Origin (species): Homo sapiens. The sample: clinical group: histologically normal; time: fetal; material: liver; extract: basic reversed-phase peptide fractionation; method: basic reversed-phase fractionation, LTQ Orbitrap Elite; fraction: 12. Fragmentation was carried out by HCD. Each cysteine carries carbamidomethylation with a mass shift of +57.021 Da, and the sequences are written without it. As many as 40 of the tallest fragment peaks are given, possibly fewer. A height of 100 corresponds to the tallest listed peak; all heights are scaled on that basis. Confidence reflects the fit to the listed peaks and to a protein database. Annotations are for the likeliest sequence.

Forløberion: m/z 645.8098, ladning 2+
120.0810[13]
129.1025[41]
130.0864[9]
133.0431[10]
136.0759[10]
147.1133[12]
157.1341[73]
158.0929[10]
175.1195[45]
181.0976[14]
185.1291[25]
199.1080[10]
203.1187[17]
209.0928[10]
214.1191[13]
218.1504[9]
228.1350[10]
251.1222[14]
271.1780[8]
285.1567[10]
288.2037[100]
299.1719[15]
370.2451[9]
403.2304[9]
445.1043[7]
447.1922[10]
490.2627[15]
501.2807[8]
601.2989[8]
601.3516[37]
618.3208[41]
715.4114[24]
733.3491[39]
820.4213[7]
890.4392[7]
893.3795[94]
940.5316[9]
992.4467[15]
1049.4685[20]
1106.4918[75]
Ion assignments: 175.1195 (y1) | 288.2037 (y2) | 403.2304 (y3) | 490.2627 (y4) | 618.3208 (y5) | 733.3491 (y6) | 893.3795 (y7) | 447.1922 (y7++) | 992.4467 (y8) | 1049.4685 (y9) | 1106.4918 (y10) | 185.1291 (b2) | 299.1719 (b4) | 158.0929 (y1-NH3) | 271.1780 (y2-NH3) | 601.2989 (y5-NH3) | 157.1341 (a2) | 214.1191 (internal GGV) | 228.1350 (internal LGG) | 133.0431 (Imm-C(cam))
Best candidate: ALGGVCDQSDIR (prob. 99%)
Modifications: only the fixed ones; Formula: C51H87N17O20S; Theoretical neutral mass: 1289.6034 Da; Error: +1.3 ppm; Matched intensity: 69%; Bond coverage: 10 of 11; From protein: Lon protease homolog 2, peroxisomal (LONP2, Q86WA8); Organism: Homo sapiens; Neutral mass: 1289.605 Da; Stretches of unproven order: A1-L2